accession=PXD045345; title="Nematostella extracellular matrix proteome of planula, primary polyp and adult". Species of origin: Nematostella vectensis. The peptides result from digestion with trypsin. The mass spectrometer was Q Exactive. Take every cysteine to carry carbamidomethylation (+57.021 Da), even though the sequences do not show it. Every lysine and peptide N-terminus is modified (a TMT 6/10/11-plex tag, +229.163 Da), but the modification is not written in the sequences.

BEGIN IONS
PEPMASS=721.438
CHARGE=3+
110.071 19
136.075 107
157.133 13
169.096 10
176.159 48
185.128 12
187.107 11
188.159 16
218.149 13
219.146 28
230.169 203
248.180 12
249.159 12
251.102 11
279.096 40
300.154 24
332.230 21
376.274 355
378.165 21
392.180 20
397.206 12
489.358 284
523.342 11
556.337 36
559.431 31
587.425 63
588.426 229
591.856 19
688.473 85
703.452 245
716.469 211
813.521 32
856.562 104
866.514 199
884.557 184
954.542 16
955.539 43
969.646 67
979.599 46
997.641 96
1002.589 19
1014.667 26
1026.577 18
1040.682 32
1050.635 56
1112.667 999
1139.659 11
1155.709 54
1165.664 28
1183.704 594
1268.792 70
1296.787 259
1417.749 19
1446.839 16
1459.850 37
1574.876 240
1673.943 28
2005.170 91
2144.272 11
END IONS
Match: KEPALDALYDVIK
P(correct): 0.99
Modified residues: only the fixed ones
Molecular formula: C92[13C]12H171N18[15N]3O27
Matched intensity: 91%
Species: Nematostella vectensis
Neutral mass: 2161.292 Da
Order not shown by the fragments: none
Fragment matches:
  1112.667 b6
  1183.704 b7
  376.274 y1
  489.358 y2
  1296.787 b8
  703.452 y4
  1574.876 b10
  588.426 y3
  716.469 b2
  230.169 tag ion
  866.514 y5
  884.557 b4
  136.075 immonium Y
  856.562 a4
  997.641 b5
  688.473 a2
  1268.792 a8
  969.646 a5
  587.425 b1
  1050.635 y7
  1155.709 a7
  979.599 y6
  279.096 internal-YD
  1459.850 b9
  813.521 b3
  559.431 a1
  1673.943 b11
  1165.664 y8
  300.154 internal-ALD
  378.165 internal-YDV
  392.180 internal-LYD
  1446.839 y11
  157.133 internal-AL-CO
  185.128 internal-AL
  397.206 internal-PALD
  251.102 internal-YD-CO
  169.096 internal-PA